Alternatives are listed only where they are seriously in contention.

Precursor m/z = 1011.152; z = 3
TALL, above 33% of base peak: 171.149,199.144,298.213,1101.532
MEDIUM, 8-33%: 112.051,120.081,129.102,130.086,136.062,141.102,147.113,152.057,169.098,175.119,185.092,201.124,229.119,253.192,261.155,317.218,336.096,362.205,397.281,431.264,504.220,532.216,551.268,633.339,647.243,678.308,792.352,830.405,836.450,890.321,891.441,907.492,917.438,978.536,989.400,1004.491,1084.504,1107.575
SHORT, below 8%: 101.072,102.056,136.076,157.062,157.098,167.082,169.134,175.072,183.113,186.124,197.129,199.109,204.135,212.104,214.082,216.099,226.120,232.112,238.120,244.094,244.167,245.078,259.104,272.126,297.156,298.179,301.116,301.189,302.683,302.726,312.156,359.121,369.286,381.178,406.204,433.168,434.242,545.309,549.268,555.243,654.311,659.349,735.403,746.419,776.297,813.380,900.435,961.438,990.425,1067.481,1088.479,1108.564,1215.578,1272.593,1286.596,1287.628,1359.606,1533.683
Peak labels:
  147.113 y(1) +K
  317.218 y(3) +GL
  431.264 y(4) +N
  545.309 y(5) +N
  659.349 y(6) +N
  830.405 y(8) +GN
  917.438 y(9) +S
  1004.491 y(10) +S
  1101.532 y(11) +P
  551.268 y(11)++
  1215.578 y(12) +N
  1272.593 y(13) +G
  1359.606 y(14) +S
  1533.683 y(16) +SS
  199.144 b(2) +VV
  298.213 b(3) +V
  397.281 b(4) +V
  1286.596 b(12)
  129.102 y(1)-H2O
  130.086 y(1)-NH3
  813.380 y(8)-NH3
  1084.504 y(11)-NH3
  171.149 a(2)
  369.286 a(4)
  141.102 PA-CO internal
  157.062 SS-H2O internal
  157.098 PS-CO internal
  167.082 PS-H2O internal
  169.098 PA internal
  169.134 VP-CO internal
  175.072 SS internal
  183.113 IS-H2O internal
  185.092 PS internal
  197.129 VP internal
  201.124 IS internal
  212.104 NP internal
  216.099 EN-CO internal
  244.094 EN internal
  245.078 DE internal
  259.104 SGN internal
  272.126 PSS internal
  312.156 PVD internal
  336.096 PAS[Phospho] internal
  359.121 DEN internal
  532.216 PAS[Phospho]PV internal
  555.243 PVDEN internal
  647.243 PAS[Phospho]PVD internal
  654.311 PVDENV internal
  102.056 imm(E)
Best hit: VVVVPAS[Phospho]PVDENVISSSGNPSSGNNNNGLK
Assignment confidence: 0.95
Lower-ranked matches: nothing close
Modifications: phosphorylation on S7 | Theoretical neutral mass: 3030.4295 Da | Intensity explained: 64% | Cleavages seen: 17 of 29 | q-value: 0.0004 | Observed mass: 3030.434 Da

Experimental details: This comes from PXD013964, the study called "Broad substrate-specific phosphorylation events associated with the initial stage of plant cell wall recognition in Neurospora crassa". Sample organism: Neurospora crassa. Sample details: strain: FGSC 2489; genotype: wild type; medium: Vogel's salts, pre-grown on 2% sucrose; treatment: glucomannodextrins; dose: 2 mM; time: 2 minute; extract: IMAC phosphopeptide enrichment. The proteins were cleaved with trypsin. Acquired on Q Exactive.